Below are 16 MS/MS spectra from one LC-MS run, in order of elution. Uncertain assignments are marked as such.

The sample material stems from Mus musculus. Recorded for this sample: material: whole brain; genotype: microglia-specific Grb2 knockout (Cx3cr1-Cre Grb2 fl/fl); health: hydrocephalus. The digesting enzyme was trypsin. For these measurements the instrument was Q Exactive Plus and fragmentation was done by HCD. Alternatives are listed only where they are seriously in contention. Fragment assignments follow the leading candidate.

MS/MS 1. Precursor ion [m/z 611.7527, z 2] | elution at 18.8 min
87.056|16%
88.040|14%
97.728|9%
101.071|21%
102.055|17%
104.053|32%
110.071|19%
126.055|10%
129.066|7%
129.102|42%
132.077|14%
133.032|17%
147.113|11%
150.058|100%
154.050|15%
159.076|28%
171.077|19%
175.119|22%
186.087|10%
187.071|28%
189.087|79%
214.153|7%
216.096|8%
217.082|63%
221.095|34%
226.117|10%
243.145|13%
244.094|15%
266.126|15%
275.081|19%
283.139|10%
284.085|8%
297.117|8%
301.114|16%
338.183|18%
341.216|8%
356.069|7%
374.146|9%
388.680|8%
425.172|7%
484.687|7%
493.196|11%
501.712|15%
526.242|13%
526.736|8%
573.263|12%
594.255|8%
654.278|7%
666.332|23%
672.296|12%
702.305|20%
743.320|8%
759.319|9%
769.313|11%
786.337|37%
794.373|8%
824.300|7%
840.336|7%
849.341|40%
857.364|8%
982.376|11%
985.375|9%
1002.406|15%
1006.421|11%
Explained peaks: 150.058 -> y(1) +M, 221.095 -> y(2) +A, 1006.421 -> y(9), 217.082 -> b(2) +SE, 573.263 -> b(5) +NKN, 702.305 -> b(6) +E, 759.319 -> b(7) +G, 1002.406 -> b(9) +QD, 501.712 -> b(9) 2+, 493.196 -> b(9)-NH3 2+, 189.087 -> a(2), 301.114 -> int(NEG), 87.056 -> imm(N), 88.040 -> imm(D), 101.071 -> imm(Q), 102.055 -> imm(E), 104.053 -> imm(M)
Proposed peptide: SENKNEGQDAM, probability 0.99
Backbone bonds with an ion: 6 of 10; Protein match: Neuroplastin (Nptn, P97300); Taxon: Mus musculus

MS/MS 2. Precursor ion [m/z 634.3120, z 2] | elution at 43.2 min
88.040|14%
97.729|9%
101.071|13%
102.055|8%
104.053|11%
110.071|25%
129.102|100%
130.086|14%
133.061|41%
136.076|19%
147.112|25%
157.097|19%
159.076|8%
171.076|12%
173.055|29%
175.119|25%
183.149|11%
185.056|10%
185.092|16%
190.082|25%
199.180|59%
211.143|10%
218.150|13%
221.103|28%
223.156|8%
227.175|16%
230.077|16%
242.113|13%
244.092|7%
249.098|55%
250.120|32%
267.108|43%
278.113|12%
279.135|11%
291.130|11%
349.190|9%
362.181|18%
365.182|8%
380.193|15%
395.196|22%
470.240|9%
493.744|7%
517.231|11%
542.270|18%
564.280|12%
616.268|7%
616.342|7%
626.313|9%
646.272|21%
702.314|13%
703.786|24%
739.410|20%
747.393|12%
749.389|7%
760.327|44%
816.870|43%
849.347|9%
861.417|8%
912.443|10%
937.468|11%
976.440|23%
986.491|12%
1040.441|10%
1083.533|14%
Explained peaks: 147.112 -> y(1) +K, 749.389 -> y(7), 937.468 -> y(9) +TS, 129.102 -> y(1)-H2O, 130.086 -> y(1)-NH3, 171.076 -> b(2)-H2O, 242.113 -> b(3)-H2O, 101.071 -> imm(Q)
Proposed peptide: STAATSAAQNAFK, probability 0.55

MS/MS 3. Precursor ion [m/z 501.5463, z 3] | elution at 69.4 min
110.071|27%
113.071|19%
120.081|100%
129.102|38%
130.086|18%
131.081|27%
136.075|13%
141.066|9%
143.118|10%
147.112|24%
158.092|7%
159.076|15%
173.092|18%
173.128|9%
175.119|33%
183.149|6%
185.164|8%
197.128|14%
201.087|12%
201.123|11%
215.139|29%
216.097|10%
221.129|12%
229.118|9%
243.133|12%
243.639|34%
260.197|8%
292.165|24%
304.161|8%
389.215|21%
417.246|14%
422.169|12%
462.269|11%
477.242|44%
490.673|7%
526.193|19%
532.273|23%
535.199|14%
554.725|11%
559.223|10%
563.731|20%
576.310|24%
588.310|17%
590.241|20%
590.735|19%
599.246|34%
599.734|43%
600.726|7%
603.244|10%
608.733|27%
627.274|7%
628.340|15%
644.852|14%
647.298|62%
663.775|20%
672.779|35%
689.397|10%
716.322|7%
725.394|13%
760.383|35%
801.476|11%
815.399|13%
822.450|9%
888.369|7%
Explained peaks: 147.112 -> y(1) +K, 422.169 -> y(3) +C[Carbamidomethyl]D, 559.223 -> y(4) +H, 563.731 -> y(9) 2+, 599.246 -> y(10) 2+ +A, 672.779 -> y(11) 2+ +F, 159.076 -> b(2) +GT, 129.102 -> y(1)-H2O, 130.086 -> y(1)-NH3, 554.725 -> y(9)-H2O 2+, 590.241 -> y(10)-H2O 2+, 590.735 -> y(10)-NH3 2+, 663.775 -> y(11)-H2O 2+, 141.066 -> b(2)-H2O, 131.081 -> a(2), 110.071 -> imm(H), 120.081 -> imm(F)
Proposed peptide: GTFASLSELHC[Carbamidomethyl]DK with a calcium ion in place of two protons (+37.947 Da); the site is not settled, probability 0.90

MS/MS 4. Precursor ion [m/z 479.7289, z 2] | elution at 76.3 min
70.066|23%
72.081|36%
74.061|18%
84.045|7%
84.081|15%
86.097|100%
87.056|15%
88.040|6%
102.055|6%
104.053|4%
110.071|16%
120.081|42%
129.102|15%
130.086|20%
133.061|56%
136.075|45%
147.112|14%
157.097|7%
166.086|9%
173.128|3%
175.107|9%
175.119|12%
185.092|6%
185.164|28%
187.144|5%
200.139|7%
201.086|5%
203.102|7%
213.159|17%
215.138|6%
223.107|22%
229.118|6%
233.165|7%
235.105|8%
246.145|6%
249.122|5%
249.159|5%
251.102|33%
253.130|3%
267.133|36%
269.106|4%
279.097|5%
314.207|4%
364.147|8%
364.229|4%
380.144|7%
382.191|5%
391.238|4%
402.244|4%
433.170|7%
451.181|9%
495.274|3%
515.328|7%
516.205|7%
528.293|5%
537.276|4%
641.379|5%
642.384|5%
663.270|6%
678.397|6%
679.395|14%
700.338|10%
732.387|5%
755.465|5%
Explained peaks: 133.061 -> y(1) +N, 246.145 -> y(2) +L, 251.102 -> b(2) +SY, 380.144 -> b(3) +E, 451.181 -> b(4) +A, 229.118 -> y(2)-NH3, 433.170 -> b(4)-H2O, 223.107 -> a(2), 364.147 -> int(YEA), 72.081 -> imm(V), 84.045 -> imm(E-H2O), 86.097 -> imm(L/I), 87.056 -> imm(N), 102.055 -> imm(E), 136.075 -> imm(Y)
Proposed peptide: SYEAYVLN, probability 0.95
Backbone bonds with an ion: 5 of 7; Protein match: Sodium/potassium-transporting ATPase subunit beta-1 (Atp1b1, P14094); Taxon: Mus musculus

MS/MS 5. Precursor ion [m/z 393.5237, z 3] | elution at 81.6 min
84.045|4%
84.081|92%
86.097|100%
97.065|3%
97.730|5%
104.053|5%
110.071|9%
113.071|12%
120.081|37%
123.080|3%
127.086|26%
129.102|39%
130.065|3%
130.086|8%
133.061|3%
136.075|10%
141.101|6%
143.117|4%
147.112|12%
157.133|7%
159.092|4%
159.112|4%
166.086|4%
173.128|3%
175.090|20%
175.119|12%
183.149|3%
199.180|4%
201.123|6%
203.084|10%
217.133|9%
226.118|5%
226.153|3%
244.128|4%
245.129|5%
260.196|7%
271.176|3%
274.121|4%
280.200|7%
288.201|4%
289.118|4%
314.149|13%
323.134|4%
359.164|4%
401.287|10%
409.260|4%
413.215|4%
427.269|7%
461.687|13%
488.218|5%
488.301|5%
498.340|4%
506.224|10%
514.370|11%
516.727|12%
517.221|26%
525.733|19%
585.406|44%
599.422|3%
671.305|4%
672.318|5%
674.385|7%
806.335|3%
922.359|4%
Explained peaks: nothing assigned
Proposed peptide: no reliable match

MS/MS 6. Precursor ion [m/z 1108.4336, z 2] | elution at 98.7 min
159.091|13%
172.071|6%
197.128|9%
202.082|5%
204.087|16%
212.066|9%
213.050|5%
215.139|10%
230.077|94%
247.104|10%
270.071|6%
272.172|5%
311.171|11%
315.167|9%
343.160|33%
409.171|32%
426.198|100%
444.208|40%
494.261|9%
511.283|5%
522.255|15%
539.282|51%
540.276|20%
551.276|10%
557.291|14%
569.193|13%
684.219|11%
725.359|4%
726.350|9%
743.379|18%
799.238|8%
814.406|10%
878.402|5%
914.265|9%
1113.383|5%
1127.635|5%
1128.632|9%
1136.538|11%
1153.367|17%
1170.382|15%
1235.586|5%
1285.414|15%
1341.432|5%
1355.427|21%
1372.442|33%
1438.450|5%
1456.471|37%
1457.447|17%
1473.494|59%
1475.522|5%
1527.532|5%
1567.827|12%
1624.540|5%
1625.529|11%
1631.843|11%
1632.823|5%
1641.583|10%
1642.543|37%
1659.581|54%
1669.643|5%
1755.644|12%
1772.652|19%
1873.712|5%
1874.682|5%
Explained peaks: 247.104 -> y(2) +NN, 684.219 -> y(7), 799.238 -> y(8) +D, 914.265 -> y(9) +D, 1170.382 -> y(11) +QQ, 1285.414 -> y(12) +D, 1372.442 -> y(13) +S, 1473.494 -> y(14) +T, 1659.581 -> y(15) +W, 1772.652 -> y(16) +L, 1873.712 -> y(17) +T, 230.077 -> b(2) +DN, 343.160 -> b(3) +L, 444.208 -> b(4) +T, 557.291 -> b(5) +L, 743.379 -> b(6) +W, 1669.643 -> b(14), 1153.367 -> y(11)-NH3, 1355.427 -> y(13)-NH3, 1456.471 -> y(14)-NH3, 1641.583 -> y(15)-H2O, 1642.543 -> y(15)-NH3, 1755.644 -> y(16)-NH3, 212.066 -> b(2)-H2O, 213.050 -> b(2)-NH3, 426.198 -> b(4)-H2O, 539.282 -> b(5)-H2O, 725.359 -> b(6)-H2O, 726.350 -> b(6)-NH3, 202.082 -> a(2), 315.167 -> a(3), 172.071 -> int(GN), 197.128 -> int(LT-H2O), 215.139 -> int(LT), 159.091 -> imm(W)
Proposed peptide: DNLTLWTSDQQDDDGGEGNN, carrying a sodium ion in place of a proton (+21.982 Da) at an undetermined site, probability 0.90
Protein match: 14-3-3 protein gamma (Ywhag, P61982); Taxon: Mus musculus

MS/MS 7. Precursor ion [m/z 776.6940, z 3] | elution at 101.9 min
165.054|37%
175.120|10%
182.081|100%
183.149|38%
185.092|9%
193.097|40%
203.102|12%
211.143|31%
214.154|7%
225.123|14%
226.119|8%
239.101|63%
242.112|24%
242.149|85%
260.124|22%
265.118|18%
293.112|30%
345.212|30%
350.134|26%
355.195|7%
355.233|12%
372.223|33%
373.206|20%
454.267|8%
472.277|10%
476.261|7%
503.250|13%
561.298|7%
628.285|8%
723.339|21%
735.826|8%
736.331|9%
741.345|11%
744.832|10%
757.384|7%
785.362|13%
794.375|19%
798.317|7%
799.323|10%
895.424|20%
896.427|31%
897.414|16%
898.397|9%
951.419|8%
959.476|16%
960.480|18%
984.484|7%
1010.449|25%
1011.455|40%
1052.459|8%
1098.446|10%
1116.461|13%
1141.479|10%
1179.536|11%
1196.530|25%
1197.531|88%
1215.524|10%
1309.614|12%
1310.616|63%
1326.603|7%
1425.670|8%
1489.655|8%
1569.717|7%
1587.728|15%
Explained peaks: 182.081 -> y(1) +Y, 239.101 -> y(2) +G, 741.345 -> y(6), 203.102 -> b(2) +TT, 260.124 -> b(3) +G, 373.206 -> b(4) +I, 472.277 -> b(5) +V, 744.832 -> b(15) 2+, 1587.728 -> b(16) +V, 794.375 -> b(16) 2+, 350.134 -> y(3)-H2O, 723.339 -> y(6)-H2O, 185.092 -> b(2)-H2O, 242.112 -> b(3)-H2O, 355.195 -> b(4)-H2O, 454.267 -> b(5)-H2O, 735.826 -> b(15)-H2O 2+, 1569.717 -> b(16)-H2O, 785.362 -> b(16)-H2O 2+, 345.212 -> a(4), 503.250 -> int(PIYE), 736.331 -> b(15)-H2O 2+ isotope
Proposed peptide: TTGIVM[Oxidation]DSGDGVTHTVPIYEGY, probability 0.90
Backbone bonds with an ion: 8 of 21

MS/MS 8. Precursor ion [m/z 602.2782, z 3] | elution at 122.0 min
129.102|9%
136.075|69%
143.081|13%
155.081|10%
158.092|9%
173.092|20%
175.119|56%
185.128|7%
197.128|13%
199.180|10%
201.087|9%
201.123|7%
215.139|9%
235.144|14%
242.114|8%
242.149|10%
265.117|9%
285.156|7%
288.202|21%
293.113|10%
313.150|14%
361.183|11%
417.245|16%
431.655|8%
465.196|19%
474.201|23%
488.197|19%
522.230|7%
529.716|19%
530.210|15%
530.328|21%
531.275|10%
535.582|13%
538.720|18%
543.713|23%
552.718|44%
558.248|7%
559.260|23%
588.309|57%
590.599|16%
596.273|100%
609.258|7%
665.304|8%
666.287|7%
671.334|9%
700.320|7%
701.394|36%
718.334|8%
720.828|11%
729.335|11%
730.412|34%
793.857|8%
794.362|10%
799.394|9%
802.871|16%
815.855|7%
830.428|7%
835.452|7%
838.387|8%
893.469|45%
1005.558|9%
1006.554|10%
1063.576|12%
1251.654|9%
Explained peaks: 175.119 -> y(1) +R, 361.183 -> y(3) +GE, 588.309 -> y(6) +GGL, 701.394 -> y(7) +L, 665.304 -> y(12) 2+, 729.335 -> y(13) 2+ +Q, 802.871 -> y(14) 2+ +F, 535.582 -> y(14) 3+, 838.387 -> y(15) 2+ +A, 559.260 -> y(15) 3+, 201.087 -> b(2) +EA, 158.092 -> y(1)-NH3, 720.828 -> y(13)-NH3 2+, 794.362 -> y(14)-NH3 2+, 173.092 -> a(2), 596.273 -> prec-H2O 3+, 285.156 -> int(GGLG), 136.075 -> imm(Y)
Proposed peptide: EAFQNAYLELGGLGER + a calcium ion in place of two protons (+37.947 Da) (site open), probability 0.90
Protein match: Sodium/potassium-transporting ATPase subunit alpha-3 (Atp1a3, Q6PIC6); Taxon: Mus musculus

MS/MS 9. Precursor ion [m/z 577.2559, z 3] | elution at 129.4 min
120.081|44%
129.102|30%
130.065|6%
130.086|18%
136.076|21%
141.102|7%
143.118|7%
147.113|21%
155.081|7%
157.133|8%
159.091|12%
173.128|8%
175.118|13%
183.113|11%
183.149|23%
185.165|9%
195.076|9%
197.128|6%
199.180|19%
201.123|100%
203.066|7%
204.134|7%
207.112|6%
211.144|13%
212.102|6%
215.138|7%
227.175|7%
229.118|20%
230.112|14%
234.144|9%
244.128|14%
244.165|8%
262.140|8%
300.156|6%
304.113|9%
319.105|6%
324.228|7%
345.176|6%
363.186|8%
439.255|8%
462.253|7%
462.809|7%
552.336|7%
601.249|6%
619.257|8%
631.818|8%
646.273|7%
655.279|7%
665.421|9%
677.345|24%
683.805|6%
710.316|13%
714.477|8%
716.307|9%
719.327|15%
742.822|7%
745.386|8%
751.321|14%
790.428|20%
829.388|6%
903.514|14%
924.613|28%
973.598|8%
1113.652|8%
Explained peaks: 147.113 -> y(1) +K, 262.140 -> y(2) +D, 751.321 -> y(13) 2+, 229.118 -> b(2) +DL, 300.156 -> b(3) +A, 129.102 -> y(1)-H2O, 130.086 -> y(1)-NH3, 244.128 -> y(2)-H2O, 719.327 -> y(13)-CH4SO 2+, 201.123 -> a(2)
Proposed peptide: DLADELALVDVM[Oxidation]EDK and a calcium ion in place of two protons (+37.947 Da), position not fixed by the fragments, probability 0.40

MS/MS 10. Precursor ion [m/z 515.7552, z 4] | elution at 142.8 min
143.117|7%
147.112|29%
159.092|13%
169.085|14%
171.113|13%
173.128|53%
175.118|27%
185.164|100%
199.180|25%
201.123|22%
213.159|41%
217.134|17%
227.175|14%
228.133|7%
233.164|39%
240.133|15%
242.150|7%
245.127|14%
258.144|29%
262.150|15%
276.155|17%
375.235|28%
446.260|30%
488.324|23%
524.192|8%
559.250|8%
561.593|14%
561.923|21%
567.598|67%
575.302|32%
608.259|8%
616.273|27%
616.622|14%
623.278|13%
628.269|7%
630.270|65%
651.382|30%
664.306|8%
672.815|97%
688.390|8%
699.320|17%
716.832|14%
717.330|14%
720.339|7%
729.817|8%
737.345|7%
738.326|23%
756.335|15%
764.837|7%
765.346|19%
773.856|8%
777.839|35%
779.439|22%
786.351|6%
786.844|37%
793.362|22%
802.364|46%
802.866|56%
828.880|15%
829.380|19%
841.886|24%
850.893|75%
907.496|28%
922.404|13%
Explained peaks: nothing assigned
Proposed peptide: no reliable match

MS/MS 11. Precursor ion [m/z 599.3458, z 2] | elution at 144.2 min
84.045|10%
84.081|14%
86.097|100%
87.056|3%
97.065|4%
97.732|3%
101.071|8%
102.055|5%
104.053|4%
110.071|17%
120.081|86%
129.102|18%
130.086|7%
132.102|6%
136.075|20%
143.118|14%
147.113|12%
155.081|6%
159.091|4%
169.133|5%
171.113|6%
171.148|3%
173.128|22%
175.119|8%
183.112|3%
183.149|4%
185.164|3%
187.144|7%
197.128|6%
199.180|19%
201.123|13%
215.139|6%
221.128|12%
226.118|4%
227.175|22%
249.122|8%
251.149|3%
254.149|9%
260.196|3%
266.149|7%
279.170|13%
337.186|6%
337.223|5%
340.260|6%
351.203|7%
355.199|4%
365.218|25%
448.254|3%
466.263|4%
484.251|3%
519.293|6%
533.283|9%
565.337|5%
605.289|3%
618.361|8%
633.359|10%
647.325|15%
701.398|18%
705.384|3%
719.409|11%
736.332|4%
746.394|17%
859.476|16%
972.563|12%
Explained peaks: 132.102 -> y(1) +L, 279.170 -> y(2) +F, 633.359 -> y(6), 201.123 -> b(2) +TV, 466.263 -> b(5) +PPA, 565.337 -> b(6) +V, 719.409 -> b(8) +PG, 183.112 -> b(2)-H2O, 448.254 -> b(5)-H2O, 701.398 -> b(8)-H2O, 173.128 -> a(2), 143.118 -> int(AV-CO), 155.081 -> int(PG), 169.133 -> int(VP-CO), 171.113 -> int(AV), 197.128 -> int(VP), 221.128 -> int(TF-CO), 249.122 -> int(TF), 254.149 -> int(VPG), 266.149 -> int(PPA), 355.199 -> int(PGVT), 365.218 -> int(VPPA), 519.293 -> int(PPAVPG), 86.097 -> imm(L/I), 120.081 -> imm(F)
Proposed peptide: TVPPAVPGVTFL, probability 0.80

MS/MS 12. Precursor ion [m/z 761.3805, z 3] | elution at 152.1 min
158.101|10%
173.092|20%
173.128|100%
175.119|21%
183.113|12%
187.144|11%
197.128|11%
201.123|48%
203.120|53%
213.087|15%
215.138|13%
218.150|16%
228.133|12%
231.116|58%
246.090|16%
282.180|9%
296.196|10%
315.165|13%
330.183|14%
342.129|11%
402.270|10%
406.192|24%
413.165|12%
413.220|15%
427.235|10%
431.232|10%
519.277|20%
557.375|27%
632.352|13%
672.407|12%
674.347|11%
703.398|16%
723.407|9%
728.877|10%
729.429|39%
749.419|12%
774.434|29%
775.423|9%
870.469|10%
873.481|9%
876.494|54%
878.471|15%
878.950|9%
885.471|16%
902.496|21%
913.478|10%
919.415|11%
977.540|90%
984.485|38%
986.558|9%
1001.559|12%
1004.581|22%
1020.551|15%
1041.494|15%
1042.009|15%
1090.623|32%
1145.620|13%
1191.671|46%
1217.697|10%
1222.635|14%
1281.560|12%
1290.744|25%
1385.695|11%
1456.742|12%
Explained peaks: nothing assigned
Proposed peptide: unassigned

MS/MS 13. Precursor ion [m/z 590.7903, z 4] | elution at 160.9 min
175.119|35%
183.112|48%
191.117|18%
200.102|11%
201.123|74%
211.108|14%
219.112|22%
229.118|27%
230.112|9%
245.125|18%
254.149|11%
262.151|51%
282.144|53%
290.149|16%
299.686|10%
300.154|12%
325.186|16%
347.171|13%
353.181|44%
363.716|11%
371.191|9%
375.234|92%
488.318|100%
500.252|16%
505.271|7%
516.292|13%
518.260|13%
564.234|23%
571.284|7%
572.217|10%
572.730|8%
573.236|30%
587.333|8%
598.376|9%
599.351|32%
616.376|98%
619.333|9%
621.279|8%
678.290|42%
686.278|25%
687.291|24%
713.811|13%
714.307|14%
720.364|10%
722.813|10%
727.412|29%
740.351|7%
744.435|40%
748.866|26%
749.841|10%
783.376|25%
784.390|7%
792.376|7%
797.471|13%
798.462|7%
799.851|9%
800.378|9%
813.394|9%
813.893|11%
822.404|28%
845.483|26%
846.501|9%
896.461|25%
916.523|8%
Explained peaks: nothing assigned
Proposed peptide: no peptide assigned

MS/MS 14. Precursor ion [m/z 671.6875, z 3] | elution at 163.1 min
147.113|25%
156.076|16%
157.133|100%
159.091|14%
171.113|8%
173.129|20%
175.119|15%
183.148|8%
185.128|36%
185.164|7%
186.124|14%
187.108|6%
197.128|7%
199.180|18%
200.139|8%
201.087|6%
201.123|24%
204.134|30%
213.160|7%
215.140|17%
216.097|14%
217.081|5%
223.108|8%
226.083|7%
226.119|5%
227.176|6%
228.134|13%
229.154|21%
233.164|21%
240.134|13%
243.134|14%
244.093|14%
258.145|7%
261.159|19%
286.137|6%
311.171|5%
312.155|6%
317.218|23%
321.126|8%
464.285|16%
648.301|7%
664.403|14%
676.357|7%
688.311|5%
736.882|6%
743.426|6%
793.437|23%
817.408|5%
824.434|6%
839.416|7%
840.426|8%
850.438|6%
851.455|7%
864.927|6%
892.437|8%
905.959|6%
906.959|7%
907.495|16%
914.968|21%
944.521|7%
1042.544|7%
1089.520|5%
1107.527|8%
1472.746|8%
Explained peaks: nothing assigned
Proposed peptide: unknown

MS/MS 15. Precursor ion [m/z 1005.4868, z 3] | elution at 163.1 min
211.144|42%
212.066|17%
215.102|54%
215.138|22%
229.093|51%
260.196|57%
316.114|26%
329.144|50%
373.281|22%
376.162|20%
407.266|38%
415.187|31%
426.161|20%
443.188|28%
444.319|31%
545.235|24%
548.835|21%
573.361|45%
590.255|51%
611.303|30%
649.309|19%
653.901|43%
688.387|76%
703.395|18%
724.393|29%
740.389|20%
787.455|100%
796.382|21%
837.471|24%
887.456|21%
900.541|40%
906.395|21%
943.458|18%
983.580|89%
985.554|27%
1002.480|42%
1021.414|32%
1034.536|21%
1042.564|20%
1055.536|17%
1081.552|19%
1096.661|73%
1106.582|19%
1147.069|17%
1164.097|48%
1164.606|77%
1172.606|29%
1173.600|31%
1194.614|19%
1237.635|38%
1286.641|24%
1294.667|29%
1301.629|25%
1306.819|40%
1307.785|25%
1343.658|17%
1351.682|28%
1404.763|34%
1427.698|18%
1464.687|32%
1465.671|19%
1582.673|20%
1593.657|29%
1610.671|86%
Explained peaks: 260.196 -> y(2) +IK, 373.281 -> y(3) +I, 444.319 -> y(4) +A, 573.361 -> y(5) +E, 688.387 -> y(6) +D, 787.455 -> y(7) +V, 900.541 -> y(8) +L, 1081.552 -> y(9) +T[Phospho], 1404.763 -> y(12) +PIL, 1286.641 -> y(21) 2+, 1343.658 -> y(22) 2+ +N, 215.102 -> b(2) +DV, 329.144 -> b(3) +N, 443.188 -> b(4) +N, 590.255 -> b(5) +F, 1610.671 -> b(13), 983.580 -> y(9)-H3PO4, 1096.661 -> y(10)-H3PO4, 548.835 -> y(10)-H3PO4 2+, 653.901 -> y(12)-H3PO4 2+, 1042.564 -> y(18)-H3PO4 2+, 1147.069 -> y(19)-NH3 2+, 1237.635 -> y(21)-H3PO4 2+, 1294.667 -> y(22)-H3PO4 2+, 1351.682 -> y(23)-H3PO4 2+, 426.161 -> b(4)-NH3, 1582.673 -> a(13), 211.144 -> int(PI), 229.093 -> int(NN), 316.114 -> int(DEA), 376.162 -> int(NNF)
Proposed peptide: DVNNFDQDFTREEPILT[Phospho]LVDEAIIK, probability 0.99
Backbone bonds with an ion: 13 of 24; Protein match: Protein kinase C epsilon type (Prkce, P16054); Taxon: Mus musculus

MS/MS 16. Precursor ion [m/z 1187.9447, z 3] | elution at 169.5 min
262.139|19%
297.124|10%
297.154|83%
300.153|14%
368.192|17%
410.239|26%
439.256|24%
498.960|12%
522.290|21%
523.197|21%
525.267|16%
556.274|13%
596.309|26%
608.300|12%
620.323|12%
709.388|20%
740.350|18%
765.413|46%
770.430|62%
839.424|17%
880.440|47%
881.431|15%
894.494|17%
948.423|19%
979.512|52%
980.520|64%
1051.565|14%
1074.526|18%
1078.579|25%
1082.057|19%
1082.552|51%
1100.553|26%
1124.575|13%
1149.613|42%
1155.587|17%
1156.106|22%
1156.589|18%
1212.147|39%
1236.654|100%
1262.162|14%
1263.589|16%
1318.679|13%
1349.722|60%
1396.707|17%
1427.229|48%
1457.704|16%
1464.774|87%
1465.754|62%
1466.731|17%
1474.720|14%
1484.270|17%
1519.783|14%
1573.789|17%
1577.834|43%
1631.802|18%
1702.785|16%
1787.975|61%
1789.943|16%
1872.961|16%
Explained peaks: 262.139 -> y(2) +DK, 522.290 -> y(4) +FL, 765.413 -> y(6) +KD, 880.440 -> y(7) +D, 979.512 -> y(8) +V, 1078.579 -> y(9) +V, 1149.613 -> y(10) +A, 1236.654 -> y(11) +S, 1349.722 -> y(12) +I, 1464.774 -> y(13) +D, 1577.834 -> y(14) +L, 1787.975 -> y(16) +PL, 894.494 -> y(16) 2+, 1082.057 -> y(20) 2+, 1155.587 -> y(21) 2+ +F, 1212.147 -> y(22) 2+ +L, 1318.679 -> y(24) 2+ +NV, 300.153 -> b(3) +VEA, 525.267 -> b(5) +PQ, 596.309 -> b(6) +A, 709.388 -> b(7) +L, 1573.789 -> y(29)-H2O 2+, 297.154 -> int(APQ), 368.192 -> int(APQA), 410.239 -> int(PQAL), 439.256 -> int(PLLD), 980.520 -> y(8) isotope, 1082.552 -> y(20) 2+ isotope
Proposed peptide: VEAPQALSENVLFGM[Oxidation]GNPLLDISAVVDKDFLDK picked at isotope +1, probability 0.90; or VEAPQALSEN[Deamidated]VLFGM[Oxidation]GNPLLDISAVVDKDFLDK, probability 0.05
A deamidated peptide is hard to tell from a heavier isotope of the unmodified one.
Backbone bonds with an ion: 20 of 32; Protein match: Adenosine kinase (Adk, P55264); Taxon: Mus musculus